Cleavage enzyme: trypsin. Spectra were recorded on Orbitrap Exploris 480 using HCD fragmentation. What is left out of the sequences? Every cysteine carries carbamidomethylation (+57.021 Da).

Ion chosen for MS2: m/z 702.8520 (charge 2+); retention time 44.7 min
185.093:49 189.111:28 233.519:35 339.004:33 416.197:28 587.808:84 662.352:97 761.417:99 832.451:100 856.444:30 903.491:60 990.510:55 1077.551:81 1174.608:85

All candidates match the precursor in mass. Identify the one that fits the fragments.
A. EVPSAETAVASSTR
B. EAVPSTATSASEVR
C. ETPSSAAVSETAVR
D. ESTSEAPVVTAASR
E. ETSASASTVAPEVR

C
Matched b and y ions by option: 0 for A, 0 for B, 8 for C, 0 for D and 2 for E.

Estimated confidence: secure, 99%
Peaks accounted for: {"internal PS": 185.093, "y12++": 587.808, "y6": 662.352, "y7": 761.417, "y8": 832.451, "y9": 903.491, "y10": 990.510, "y11": 1077.551, "y12": 1174.608}